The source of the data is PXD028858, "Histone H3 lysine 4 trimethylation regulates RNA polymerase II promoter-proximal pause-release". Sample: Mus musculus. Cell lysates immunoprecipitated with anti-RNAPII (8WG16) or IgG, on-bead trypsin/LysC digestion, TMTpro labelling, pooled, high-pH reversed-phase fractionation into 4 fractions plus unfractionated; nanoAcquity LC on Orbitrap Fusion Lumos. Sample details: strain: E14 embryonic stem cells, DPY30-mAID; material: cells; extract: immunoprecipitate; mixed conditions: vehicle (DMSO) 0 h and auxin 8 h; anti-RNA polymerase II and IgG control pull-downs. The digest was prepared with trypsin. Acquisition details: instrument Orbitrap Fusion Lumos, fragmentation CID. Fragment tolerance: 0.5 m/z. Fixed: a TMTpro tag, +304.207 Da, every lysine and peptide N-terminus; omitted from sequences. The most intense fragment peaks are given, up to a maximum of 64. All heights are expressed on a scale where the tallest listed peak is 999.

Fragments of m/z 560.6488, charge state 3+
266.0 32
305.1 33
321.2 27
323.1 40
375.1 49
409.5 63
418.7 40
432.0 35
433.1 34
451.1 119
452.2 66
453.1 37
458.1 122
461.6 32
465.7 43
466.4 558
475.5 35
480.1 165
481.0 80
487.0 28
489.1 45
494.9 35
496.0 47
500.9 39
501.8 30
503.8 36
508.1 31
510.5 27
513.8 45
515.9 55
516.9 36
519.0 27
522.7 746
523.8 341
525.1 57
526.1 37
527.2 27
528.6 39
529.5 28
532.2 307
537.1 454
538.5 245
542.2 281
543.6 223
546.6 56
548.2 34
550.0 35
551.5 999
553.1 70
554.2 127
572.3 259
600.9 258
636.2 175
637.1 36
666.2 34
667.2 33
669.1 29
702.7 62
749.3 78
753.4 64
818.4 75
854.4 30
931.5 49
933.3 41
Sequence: DIGEVILVGGM[+15.9949]TR
How sure: almost certain
Close rivals: none close
Calculated monoisotopic mass: 1678.9248 Da; Precursor mass error: -0.2 ppm; Share of listed intensity explained: 39%; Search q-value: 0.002; Protein match: Stress-70 protein, mitochondrial (Hspa9, P38647); Location: 379-391; Organism: Mus musculus; Observed mass: 1678.925 Da; Specificity: one end was not made by the enzyme; Residues the ladder does not order: D1-V5, G10-R13
Ion assignments: y7++ = 375.1, b6++ = 466.4, y4 = 480.1, b7++ = 522.7, y5 = 537.1, b8++ or b3-H2O = 572.3, b9++ = 600.9, y6 = 636.2, y6 iso1 = 637.1, y7 = 749.3, b5 = 818.4, b6 = 931.5